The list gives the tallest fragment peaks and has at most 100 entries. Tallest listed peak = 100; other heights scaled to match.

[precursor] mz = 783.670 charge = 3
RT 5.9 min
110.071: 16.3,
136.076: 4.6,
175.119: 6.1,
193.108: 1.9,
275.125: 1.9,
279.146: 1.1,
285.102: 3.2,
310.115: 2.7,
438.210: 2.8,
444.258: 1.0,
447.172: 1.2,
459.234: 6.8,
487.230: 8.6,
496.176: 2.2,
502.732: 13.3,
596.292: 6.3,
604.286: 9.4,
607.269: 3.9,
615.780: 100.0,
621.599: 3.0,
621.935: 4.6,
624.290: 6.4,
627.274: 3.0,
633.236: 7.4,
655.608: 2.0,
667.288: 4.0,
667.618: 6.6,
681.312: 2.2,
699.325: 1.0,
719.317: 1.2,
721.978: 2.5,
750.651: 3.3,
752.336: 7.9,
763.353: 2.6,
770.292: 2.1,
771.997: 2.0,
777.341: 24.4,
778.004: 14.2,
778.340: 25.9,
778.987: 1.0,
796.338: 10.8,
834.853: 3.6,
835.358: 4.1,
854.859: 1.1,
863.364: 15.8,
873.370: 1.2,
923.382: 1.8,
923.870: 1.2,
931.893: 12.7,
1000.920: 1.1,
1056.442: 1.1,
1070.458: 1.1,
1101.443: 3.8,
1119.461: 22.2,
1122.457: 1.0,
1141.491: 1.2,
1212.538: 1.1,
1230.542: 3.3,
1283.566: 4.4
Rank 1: VSYHHGN(deam)HADPEERDC(cam)PTAR
ID confidence: near certain
Chemical formula: C96H141N33O35S | Calculated monoisotopic mass: 2347.9989 Da | Share of listed intensity explained: 87% | Order taken from the database: S2-Y3, H8-D10, P11-E12, P17-A19
Annotated peaks: 175.12 -> y(1); 444.26 -> y(4); 604.29 -> y(5); 719.32 -> y(6); 438.21 -> y(7)^2+; 502.73 -> y(8)^2+; 1230.54 -> y(10); 615.78 -> y(10)^2+; 777.34 -> y(13)^2+; 834.85 -> y(14)^2+; 863.36 -> y(15)^2+; 931.89 -> y(16)^2+; 667.29 -> y(17)^3+; 750.65 -> y(19)^3+; 487.23 -> b(4); 624.29 -> b(5); 681.31 -> b(6); 796.34 -> b(7); 1119.46 -> b(10); 873.37 -> b(15)^2+; 1212.54 -> y(10)-18; 607.27 -> y(10)-17^2+; 854.86 -> y(15)-17^2+; 923.38 -> y(16)-17^2+; 1101.44 -> b(10)-18; 459.23 -> a(4); 596.29 -> a(5); 778.00 -> prec-17^3+; 275.13 -> int HH; 310.12 -> int HGN(deam); 447.17 -> int HHGN(deam); 627.27 -> int PEERD; 110.07 -> Imm-H; 136.08 -> Imm-Y; 667.62 -> y(17)^3+ M+1; 778.34 -> prec-17^3+ M+1; 835.36 -> y(14)^2+ M+1

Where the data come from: Source species: Homo sapiens. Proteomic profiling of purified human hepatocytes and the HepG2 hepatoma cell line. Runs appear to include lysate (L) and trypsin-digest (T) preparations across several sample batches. Sample details: method: Q Exactive, LC-MS/MS. Proteins were cut into peptides with trypsin. MS/MS fragmentation: HCD.